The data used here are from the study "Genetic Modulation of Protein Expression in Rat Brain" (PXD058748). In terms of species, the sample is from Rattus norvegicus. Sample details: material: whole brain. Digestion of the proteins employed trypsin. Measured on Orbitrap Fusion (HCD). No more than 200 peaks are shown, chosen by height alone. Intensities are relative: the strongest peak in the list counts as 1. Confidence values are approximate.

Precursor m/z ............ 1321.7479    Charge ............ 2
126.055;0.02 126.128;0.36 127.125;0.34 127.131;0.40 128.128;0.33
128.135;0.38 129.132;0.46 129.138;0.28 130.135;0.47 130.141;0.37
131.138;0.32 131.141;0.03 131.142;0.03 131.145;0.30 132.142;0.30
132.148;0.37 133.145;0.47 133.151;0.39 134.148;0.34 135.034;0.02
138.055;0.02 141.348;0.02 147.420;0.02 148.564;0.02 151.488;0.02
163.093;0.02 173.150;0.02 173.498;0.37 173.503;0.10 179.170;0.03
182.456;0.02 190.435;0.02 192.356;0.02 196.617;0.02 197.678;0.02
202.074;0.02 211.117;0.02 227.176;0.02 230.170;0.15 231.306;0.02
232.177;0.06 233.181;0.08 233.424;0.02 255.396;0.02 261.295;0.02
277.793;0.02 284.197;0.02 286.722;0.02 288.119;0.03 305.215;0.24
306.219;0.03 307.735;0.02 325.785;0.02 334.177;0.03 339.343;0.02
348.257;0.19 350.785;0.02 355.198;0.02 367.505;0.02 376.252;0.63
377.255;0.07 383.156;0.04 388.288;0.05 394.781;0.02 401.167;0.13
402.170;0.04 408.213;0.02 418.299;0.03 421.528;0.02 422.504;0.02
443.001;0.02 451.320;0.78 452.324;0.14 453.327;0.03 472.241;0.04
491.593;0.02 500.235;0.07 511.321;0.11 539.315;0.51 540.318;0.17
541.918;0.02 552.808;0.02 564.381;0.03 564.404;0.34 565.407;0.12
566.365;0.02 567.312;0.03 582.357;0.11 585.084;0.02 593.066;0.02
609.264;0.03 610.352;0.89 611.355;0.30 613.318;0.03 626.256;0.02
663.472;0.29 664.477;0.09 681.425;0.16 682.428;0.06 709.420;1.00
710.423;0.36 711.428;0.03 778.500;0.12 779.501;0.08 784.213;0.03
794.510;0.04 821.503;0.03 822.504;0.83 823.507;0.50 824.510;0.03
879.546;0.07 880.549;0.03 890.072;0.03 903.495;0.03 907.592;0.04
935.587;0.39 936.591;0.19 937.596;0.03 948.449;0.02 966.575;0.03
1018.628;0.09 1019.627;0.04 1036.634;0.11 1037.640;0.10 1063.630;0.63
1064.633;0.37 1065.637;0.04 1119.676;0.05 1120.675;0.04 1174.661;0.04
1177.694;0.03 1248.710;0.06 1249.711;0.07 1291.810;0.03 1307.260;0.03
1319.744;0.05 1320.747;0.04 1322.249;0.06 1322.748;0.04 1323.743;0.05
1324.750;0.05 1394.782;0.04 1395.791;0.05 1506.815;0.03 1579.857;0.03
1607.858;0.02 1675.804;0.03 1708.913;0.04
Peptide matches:
- [+304.2071]-AYAVLLTTGEAGQPSTDVLK[+304.2071] - high, 99%
Calculated mass: 2641.4824 Da
Bonds covered: 16 of 19
Measured neutral mass: 2641.481 Da
What each peak is: 126.128 reporter, 127.125 reporter, 127.131 reporter, 128.128 reporter, 128.135 reporter, 129.132 reporter, 129.138 reporter, 130.135 reporter, 130.141 reporter, 131.138 reporter, 131.141 reporter, 131.142 reporter, 131.145 reporter, 132.142 reporter, 132.148 reporter, 133.145 reporter, 133.151 reporter, 134.148 reporter, 227.176 int. LL, 284.197 int. AVL, 288.119 int. TGE, 305.215 cleaved tag, 306.219 cleaved tag M+1, 334.177 int. YAV, 348.257 a1, 376.252 b1, 377.255 b1 M+1, 401.167 int. PSTD, 402.170 int. PSTD M+1, 451.320 y1, 452.324 y1 M+1, 453.327 y1 M+2, 500.235 int. PSTDV, 511.321 a2, 539.315 b2, 540.318 b2 M+1, 564.404 y2, 565.407 y2 M+1, 582.357 a3, 610.352 b3, 611.355 b3 M+1, 613.318 int. PSTDVL, 663.472 y3, 664.477 y3 M+1, 681.425 a4, 682.428 a4 M+1, 709.420 b4, 710.423 b4 M+1, 711.428 b4 M+2, 778.500 y4, 779.501 y4 M+1, 794.510 a5, 822.504 b5, 823.507 b5 M+1, 824.510 b5 M+2, 879.546 y5, 880.549 y5 M+1, 907.592 a6, 935.587 b6, 936.591 b6 M+1, 937.596 b6 M+2, 966.575 y6, 1018.628 b7-H2O, 1019.627 b7-H2O M+1, 1036.634 b7, 1037.640 b7 M+1, 1063.630 y7, 1064.633 y7 M+1, 1065.637 y7 M+2, 1119.676 b8-H2O, 1120.675 b8-H2O M+1, 1174.661 y8-NH3, 1248.710 y9, 1249.711 y9 M+1, 1319.744 y10, 1320.747 y10 M+1, 1323.743 b10, 1324.750 b10 M+1, 1394.782 b11, 1395.791 b11 M+1, 1579.857 b13